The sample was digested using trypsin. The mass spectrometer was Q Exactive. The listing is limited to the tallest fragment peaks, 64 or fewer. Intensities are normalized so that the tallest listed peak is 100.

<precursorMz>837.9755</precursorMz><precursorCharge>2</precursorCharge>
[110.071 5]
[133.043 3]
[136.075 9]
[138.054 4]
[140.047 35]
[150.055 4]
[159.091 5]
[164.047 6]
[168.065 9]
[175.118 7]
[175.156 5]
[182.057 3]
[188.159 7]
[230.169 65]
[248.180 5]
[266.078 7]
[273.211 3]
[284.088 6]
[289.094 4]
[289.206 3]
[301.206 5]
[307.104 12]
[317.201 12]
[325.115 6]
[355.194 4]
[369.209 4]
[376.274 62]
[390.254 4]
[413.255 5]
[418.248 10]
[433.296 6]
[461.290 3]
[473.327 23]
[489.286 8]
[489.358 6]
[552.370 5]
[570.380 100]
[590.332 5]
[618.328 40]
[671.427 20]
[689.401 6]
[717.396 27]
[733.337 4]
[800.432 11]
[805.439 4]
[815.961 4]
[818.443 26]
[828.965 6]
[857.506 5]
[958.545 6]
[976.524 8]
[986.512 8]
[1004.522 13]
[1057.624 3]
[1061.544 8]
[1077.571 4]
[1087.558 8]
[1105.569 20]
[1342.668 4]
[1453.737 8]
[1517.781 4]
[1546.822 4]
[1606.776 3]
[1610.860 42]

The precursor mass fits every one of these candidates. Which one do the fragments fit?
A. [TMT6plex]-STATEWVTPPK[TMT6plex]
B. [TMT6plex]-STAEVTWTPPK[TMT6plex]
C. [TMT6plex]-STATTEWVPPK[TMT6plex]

B; [TMT6plex]-STAEVTWTPPK[TMT6plex]. Matching the b and y ions to the spectrum gives 10 for A, 15 for B and 8 for C.

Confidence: confident, 99%
Fragment matches: 570.380: y3+, 230.169: intact tag, 376.274: y1+, 618.328: b4+, 717.396: b5+, 818.443: b6+, 473.327: y2+, 671.427: y4+, 1105.569: b8+, 1004.522: b7+, 317.201: b1+, 800.432: b6-H2O+, 418.248: b2+, 489.286: b3+, 1087.558: b8-H2O+, 986.512: b7-H2O+, 976.524: a7+, 958.545: y6+, 828.965: parent-H2O++, 689.401: a5+, 590.332: a4+, 159.091: imm(W), 552.370: y3-H2O+, 857.506: y5+, 390.254: a2+, 1077.571: a8+, 1057.624: y7+, 289.206: a1+, 461.290: a3+